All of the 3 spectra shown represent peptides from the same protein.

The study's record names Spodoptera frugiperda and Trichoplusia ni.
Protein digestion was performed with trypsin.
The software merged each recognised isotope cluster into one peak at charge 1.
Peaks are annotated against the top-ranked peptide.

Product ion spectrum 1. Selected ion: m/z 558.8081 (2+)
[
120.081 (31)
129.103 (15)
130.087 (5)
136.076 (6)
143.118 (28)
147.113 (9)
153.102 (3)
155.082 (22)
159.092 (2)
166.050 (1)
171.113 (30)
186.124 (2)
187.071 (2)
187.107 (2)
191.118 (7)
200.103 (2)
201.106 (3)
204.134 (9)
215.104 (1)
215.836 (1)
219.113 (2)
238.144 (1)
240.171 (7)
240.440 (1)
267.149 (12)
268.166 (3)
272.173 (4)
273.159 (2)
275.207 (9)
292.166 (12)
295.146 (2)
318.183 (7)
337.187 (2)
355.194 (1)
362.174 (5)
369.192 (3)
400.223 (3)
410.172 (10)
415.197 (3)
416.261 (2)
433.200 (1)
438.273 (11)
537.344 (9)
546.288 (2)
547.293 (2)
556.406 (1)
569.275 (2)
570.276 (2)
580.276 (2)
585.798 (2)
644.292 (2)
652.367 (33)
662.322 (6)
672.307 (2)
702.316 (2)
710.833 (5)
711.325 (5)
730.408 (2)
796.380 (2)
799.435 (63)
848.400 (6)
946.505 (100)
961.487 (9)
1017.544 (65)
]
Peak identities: 147.113 y1 +K, 275.207 y2 +K, 438.273 y3 +Y, 537.344 y4 +V, 652.367 y5 +D, 799.435 y6 +F, 400.223 y6(2+), 946.505 y7 +F, 1017.544 y8 +A, 171.113 b2 +VA, 318.183 b3 +F, 580.276 b5 +FD, 129.103 y1-18, 130.087 y1-17, 153.102 b2-18, 143.118 a2, 187.107 internal-DV-28, 191.118 internal-AF-28, 215.104 internal-DV, 219.113 internal-AF, 267.149 internal-FF-28, 292.166 internal-YK, 295.146 internal-FF, 362.174 internal-FDV, 410.172 internal-FFD, 120.081 F immonium, 136.076 Y immonium
Suggested sequence: VAFFDVYKK
Confidence in the match: 0.99
Also possible: -

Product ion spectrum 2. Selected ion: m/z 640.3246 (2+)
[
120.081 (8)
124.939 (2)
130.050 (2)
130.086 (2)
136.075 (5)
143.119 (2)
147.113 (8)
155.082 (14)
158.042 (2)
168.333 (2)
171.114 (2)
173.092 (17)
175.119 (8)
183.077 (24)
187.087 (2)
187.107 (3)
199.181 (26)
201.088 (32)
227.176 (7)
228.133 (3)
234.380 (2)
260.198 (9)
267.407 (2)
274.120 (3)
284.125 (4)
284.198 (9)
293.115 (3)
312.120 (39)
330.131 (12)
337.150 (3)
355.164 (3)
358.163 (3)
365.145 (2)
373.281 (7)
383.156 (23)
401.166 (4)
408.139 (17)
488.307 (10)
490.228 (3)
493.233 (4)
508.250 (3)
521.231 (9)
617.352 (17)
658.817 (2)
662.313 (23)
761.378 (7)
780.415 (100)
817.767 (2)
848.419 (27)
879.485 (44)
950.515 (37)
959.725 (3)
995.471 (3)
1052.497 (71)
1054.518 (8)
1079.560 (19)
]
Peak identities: 147.113 y1 +K, 260.198 y2 +L, 373.281 y3 +L, 488.307 y4 +D, 617.352 y5 +E, 780.415 y6 +Y, 879.485 y7 +V, 950.515 y8 +A, 1079.560 y9 +E, 201.088 b2 +EA, 330.131 b3 +E, 401.166 b4 +A, 130.086 y1-17, 183.077 b2-18, 312.120 b3-18, 383.156 b4-18, 173.092 a2, 143.119 internal-AV-28, 171.114 internal-AV, 199.181 internal-LL-28, 227.176 internal-LL, 293.115 internal-YE, 358.163 internal-EDL, 408.139 internal-YED, 136.075 Y immonium
Suggested sequence: EAEAVYEDLLK
Confidence in the match: 0.99
Also possible: -

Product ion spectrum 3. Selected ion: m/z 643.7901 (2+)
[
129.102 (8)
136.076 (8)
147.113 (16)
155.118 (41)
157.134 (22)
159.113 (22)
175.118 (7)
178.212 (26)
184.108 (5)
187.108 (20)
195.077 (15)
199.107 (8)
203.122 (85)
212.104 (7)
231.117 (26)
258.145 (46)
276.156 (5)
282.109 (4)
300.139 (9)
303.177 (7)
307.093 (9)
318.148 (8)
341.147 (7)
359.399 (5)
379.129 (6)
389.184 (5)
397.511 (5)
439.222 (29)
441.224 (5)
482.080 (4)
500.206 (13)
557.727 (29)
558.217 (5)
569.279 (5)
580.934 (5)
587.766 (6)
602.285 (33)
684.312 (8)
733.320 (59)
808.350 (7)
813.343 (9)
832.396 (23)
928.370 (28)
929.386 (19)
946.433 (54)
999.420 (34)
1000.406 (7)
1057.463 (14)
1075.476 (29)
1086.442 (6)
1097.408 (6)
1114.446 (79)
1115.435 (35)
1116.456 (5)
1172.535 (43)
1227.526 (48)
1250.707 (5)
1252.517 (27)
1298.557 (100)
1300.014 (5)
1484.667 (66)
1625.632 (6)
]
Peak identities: 147.113 y1 +K, 276.156 y2 +E, 439.222 y3 +Y, 602.285 y4 +Y, 733.320 y5 +M, 832.396 y6 +V, 946.433 y7 +N, 1075.476 y8 +E, 1172.535 y9 +P, 212.104 b2 +NP, 341.147 b3 +E, 129.102 y1-18, 258.145 y2-18, 1057.463 y8-18, 195.077 b2-17, 184.108 a2, 136.076 Y immonium
Suggested sequence: NPENVMYYEK
Confidence in the match: 0.99
Also possible: -

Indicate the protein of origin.
N-alpha-acetyltransferase 15, NatA auxiliary subunit-like isoform X1 (LOC113500141, A0A7E5W8V7, Trichoplusia ni).

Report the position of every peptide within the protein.
EAEAVYEDLLK (241-251), NPENVMYYEK (253-262), VAFFDVYKK (276-284).

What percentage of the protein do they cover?
30 of the 861 residues, or 3%.